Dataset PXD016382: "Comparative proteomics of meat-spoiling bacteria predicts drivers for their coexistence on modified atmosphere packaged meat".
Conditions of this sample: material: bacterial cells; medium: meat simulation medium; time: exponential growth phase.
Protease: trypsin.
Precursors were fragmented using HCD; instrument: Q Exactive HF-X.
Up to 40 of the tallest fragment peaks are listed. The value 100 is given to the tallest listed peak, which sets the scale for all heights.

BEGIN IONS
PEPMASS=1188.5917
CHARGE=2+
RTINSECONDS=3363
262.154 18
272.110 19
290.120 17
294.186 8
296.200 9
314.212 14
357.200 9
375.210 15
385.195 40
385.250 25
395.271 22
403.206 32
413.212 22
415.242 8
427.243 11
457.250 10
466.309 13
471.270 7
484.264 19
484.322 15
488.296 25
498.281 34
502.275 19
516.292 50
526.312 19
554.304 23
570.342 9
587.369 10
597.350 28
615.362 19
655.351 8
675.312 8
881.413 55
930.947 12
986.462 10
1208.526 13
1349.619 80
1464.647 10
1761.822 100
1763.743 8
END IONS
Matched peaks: 294.186 is y2 +FK; 457.250 is y3 +Y; 554.304 is y4 +P; 655.351 is y5 +T; 986.462 is y8 +SDE; 1349.619 is y11 +PHE; 675.312 is y11^2; 1464.647 is y12 +D; 1761.822 is y15 +PSL; 881.413 is y15^2; 930.947 is y16^2 +V; 290.120 is b3 +MAS; 403.206 is b4 +I; 516.292 is b5 +L; 615.362 is b6 +V; 272.110 is b3-18; 385.195 is b4-18; 498.281 is b5-18; 597.350 is b6-18; 375.210 is a4; 488.296 is a5; 587.369 is a6; 296.200 is int(SIL-18); 314.212 is int(SIL); 385.250 is int(ASIL)
Shortlist:
#1 MASILVPSLDPHESDETPYFK (0.80)
#2 M(ox)AAILVPSLDPHESDETPYFK (0.20)
The fragments do not clearly separate these candidates.
Neutral mass: 2375.169 Da